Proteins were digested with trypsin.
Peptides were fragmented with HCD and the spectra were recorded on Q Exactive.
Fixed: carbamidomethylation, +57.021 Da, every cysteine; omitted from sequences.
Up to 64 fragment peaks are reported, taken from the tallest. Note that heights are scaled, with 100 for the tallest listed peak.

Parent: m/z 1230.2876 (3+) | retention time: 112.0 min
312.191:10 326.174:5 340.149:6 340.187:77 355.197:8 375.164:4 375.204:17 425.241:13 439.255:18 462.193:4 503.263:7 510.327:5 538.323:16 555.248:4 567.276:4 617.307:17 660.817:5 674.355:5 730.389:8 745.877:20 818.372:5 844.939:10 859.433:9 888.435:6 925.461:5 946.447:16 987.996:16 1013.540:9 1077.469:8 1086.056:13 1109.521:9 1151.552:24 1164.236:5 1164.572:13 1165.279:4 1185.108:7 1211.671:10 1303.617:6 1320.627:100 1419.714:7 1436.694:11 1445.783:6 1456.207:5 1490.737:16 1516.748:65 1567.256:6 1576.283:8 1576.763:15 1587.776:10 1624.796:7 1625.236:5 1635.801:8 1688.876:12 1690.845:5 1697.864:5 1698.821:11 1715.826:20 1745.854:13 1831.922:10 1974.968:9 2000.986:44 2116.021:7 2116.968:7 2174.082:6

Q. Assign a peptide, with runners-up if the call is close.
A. VVPELPEKYRPHQN[+0.9840]GIDQAPVPNYSEINQMPK (prob. 98%)

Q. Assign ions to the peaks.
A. int. PEL 340.187 | int. PEK 355.197 | int. PNY 375.164 | y3 375.204 | b4 425.241 | int. VPEL 439.255 | y4 503.263 | a5 510.327 | b5 538.323 | y5 617.307 | y11++ 660.817 | y6 730.389 | b14++ 844.939 | y7 859.433 | y9 1109.521 | y30+++ 1164.236 | y30+++ M+1 1164.572 | b21++ 1185.108 | b10 1211.671 | y11-NH3 1303.617 | y11 1320.627 | y12 1419.714 | b12 1445.783 | y13 1516.748 | y27-H2O++ 1567.256 | y27++ 1576.283 | y14 1587.776 | b14 1688.876 | y15-NH3 1698.821 | y15 1715.826 | y30++ 1745.854 | y18 2000.986 | y19 2116.021